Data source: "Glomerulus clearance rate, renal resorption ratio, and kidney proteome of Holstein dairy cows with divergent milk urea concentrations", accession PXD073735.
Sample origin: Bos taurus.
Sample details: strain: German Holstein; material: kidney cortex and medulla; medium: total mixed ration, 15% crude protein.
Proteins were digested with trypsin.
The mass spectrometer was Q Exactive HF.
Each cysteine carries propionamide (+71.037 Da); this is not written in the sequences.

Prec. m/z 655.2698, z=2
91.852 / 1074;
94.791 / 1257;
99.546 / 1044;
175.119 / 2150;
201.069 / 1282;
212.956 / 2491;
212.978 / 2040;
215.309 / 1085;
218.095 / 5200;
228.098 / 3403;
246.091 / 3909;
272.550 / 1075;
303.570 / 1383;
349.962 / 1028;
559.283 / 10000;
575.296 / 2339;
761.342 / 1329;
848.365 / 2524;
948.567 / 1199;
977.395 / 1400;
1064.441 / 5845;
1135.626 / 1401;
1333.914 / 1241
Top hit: ACSESSDPGTER (90%)
Modified residues: only the fixed ones; Elemental formula: C49H80N16O24S; Calculated monoisotopic mass: 1308.5252 Da; Mass error: -0.1 ppm; Explained intensity: 56%; Bond coverage: 5 of 11; Source protein: Chitobiosyldiphosphodolichol beta-mannosyltransferase (ALG1, F1N2J7); Precursor neutral mass: 1308.525 Da
Matched peaks: 175.119 = y1+, 218.095 = a2+, 246.091 = b2+, 559.283 = y5+, 761.342 = y7+, 848.365 = y8+, 1064.441 = y10+